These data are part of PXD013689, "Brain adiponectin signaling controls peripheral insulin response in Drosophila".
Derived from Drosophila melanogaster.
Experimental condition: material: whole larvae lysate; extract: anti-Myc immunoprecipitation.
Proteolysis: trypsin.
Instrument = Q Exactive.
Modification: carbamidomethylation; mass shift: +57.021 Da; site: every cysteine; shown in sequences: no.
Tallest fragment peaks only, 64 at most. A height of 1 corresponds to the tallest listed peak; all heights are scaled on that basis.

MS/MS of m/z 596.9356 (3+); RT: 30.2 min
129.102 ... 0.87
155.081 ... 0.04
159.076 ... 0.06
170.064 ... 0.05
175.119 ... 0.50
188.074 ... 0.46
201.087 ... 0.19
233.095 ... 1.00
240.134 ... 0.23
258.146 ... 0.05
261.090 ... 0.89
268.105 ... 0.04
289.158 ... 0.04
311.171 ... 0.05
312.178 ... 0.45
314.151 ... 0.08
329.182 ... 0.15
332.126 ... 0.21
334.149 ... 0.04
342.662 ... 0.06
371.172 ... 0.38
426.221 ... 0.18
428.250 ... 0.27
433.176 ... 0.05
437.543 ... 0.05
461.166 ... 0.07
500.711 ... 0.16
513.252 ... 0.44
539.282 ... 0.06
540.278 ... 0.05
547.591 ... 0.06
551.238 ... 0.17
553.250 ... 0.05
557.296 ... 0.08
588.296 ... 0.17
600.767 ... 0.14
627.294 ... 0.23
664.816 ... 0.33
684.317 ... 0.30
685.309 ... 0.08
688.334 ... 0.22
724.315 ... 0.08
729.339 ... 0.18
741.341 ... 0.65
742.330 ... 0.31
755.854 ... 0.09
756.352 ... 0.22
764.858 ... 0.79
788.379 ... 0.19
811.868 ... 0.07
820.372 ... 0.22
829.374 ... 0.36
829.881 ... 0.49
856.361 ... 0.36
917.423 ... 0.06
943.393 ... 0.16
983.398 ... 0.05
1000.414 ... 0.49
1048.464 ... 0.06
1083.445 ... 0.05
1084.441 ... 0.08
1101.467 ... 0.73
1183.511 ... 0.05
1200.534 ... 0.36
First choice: MEAEKVTGSDGGNSNHR [confident]
Modified residues: none
Elemental formula: C69H113N25O29S
Intensity explained: 82%
Order taken from the database: none
Explained peaks: {"y1": 175.12, "y2": 312.18, "y3": 426.22, "y4": 513.25, "y5": 627.29, "y5²⁺": 314.15, "y6": 684.32, "y6²⁺": 342.66, "y7": 741.34, "y7²⁺": 371.17, "y8": 856.36, "y9": 943.39, "y10": 1000.41, "y10²⁺": 500.71, "y11": 1101.47, "y11²⁺": 551.24, "y12": 1200.53, "y12²⁺": 600.77, "y13²⁺": 664.82, "y14²⁺": 729.34, "y15²⁺": 764.86, "y16²⁺": 829.37, "b2": 261.09, "b3": 332.13, "b4": 461.17, "b6": 688.33, "b10": 1048.46, "b11²⁺": 553.25, "y6-NH3²⁺": 334.15, "y7-NH3": 724.32, "y10-NH3": 983.40, "y11-H2O": 1083.45, "y11-NH3": 1084.44, "y12-NH3": 1183.51, "y15-H2O²⁺": 755.85, "y15-NH3²⁺": 756.35, "y16-H2O²⁺": 820.37, "a2": 233.10, "a4": 433.18, "TG internal": 159.08, "EA internal": 201.09, "EK-H2O internal": 240.13, "EK internal": 258.15, "AEK-H2O internal": 311.17, "AEK internal": 329.18, "AEKV internal": 428.25, "y16²⁺ M+1": 829.88}